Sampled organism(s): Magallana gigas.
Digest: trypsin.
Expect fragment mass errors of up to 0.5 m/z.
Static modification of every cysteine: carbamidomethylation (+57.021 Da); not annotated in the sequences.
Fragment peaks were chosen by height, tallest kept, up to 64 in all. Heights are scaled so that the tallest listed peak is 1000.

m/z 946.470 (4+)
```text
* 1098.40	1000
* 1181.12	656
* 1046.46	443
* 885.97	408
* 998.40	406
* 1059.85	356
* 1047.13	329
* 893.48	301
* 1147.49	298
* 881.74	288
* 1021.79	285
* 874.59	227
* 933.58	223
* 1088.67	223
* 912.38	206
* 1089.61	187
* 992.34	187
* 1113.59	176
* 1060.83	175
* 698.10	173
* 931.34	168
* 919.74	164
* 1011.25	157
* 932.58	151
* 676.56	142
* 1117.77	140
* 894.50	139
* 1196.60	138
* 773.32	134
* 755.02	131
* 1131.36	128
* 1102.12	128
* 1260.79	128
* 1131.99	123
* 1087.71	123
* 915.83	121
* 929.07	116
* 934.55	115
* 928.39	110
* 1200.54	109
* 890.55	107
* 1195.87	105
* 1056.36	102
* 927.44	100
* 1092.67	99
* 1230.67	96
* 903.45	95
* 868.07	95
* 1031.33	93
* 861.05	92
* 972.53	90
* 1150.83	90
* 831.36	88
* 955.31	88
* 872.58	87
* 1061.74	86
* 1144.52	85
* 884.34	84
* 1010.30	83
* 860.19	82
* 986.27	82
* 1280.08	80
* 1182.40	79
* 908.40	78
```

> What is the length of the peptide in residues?
A total of 32 residues.

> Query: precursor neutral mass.
Applying (m/z − 1.00728) × 4 yields 3781.851 Da.

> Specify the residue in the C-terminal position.
R (arginine).

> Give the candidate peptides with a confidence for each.
EITFDNAEELTEEGLPFLILFHHPDDKDITQR, 99%

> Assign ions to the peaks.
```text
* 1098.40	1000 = y28+++
* 1181.12	656 = y30+++
* 1046.46	443 = y17++
* 885.97	408 = b16-H2O++
* 998.40	406 = y16++ or y25+++
* 1059.85	356 = y27+++
* 1047.13	329 = none
* 893.48	301 = none
* 1147.49	298 = none
* 881.74	288 = none
* 1021.79	285 = none
* 874.59	227 = none
* 933.58	223 = none
* 1088.67	223 = none
* 912.38	206 = none
* 1089.61	187 = none
* 992.34	187 = none
* 1113.59	176 = none
* 1060.83	175 = none
* 698.10	173 = none
* 931.34	168 = none
* 919.74	164 = none
* 1011.25	157 = none
* 932.58	151 = none
* 676.56	142 = none
* 1117.77	140 = none
* 894.50	139 = none
* 1196.60	138 = none
* 773.32	134 = b7-H2O
* 755.02	131 = y12++ or y19+++
* 1131.36	128 = none
* 1102.12	128 = none
* 1260.79	128 = y21++
* 1131.99	123 = none
* 1087.71	123 = y9
* 915.83	121 = none
* 929.07	116 = none
* 934.55	115 = none
* 928.39	110 = none
* 1200.54	109 = none
* 890.55	107 = none
* 1195.87	105 = none
* 1056.36	102 = none
* 927.44	100 = none
* 1092.67	99 = none
* 1230.67	96 = none
* 903.45	95 = none
* 868.07	95 = none
* 1031.33	93 = none
* 861.05	92 = none
* 972.53	90 = none
* 1150.83	90 = none
* 831.36	88 = none
* 955.31	88 = none
* 872.58	87 = none
* 1061.74	86 = none
* 1144.52	85 = b10-H2O
* 884.34	84 = none
* 1010.30	83 = none
* 860.19	82 = none
* 986.27	82 = none
* 1280.08	80 = b22++
* 1182.40	79 = none
* 908.40	78 = none
```

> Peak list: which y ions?
y9, y17, y21, y27, y28 and y30.